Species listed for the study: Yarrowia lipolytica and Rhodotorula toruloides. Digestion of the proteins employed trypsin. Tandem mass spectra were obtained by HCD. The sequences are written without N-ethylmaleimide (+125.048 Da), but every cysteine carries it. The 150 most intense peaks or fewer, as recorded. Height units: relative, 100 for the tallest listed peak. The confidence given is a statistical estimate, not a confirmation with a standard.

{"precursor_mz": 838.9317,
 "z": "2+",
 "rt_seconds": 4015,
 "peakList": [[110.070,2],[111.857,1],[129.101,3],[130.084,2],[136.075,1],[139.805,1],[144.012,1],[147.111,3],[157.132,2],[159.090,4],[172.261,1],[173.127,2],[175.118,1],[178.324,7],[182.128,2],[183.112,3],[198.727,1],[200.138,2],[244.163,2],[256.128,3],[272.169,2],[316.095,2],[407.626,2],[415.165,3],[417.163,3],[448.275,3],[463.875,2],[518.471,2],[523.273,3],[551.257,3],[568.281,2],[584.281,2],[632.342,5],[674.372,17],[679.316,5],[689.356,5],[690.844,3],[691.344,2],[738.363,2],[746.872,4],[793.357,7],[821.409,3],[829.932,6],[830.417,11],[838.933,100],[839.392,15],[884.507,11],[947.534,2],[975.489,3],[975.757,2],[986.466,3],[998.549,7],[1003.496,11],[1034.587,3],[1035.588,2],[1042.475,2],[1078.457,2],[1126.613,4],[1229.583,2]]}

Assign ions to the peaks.
110.07 Imm-H, 129.10 y1-H2O, 130.08 y1-NH3, 147.11 y1, 157.13 a2, 448.28 y4, 551.26 b5, 632.34 y11^2, 674.37 y6, 679.32 b6, 689.36 y12^2, 738.36 y13-NH3^2, 746.87 y13^2, 793.36 b7, 829.93 p-H2O^2, 830.42 p-NH3^2, 838.93 p^2, 884.51 y8, 986.47 b9-NH3, 998.55 y9, 1003.50 b9, 1126.61 y10, 1229.58 b11

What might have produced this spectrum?
* AIDNHQNPLPESTLK - 0.99

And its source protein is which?
3-isopropylmalate dehydrogenase (Rt10032_c18g6002, A0A511KPX7, Rhodotorula toruloides), residues 49 to 63; number of other genes with the same peptide: 2.

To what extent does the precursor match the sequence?
The expected m/z is 838.9338, making the error -2.4 ppm.

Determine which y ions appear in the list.
y1, y4, y6, y8, y9, y10, y11, y12 and y13.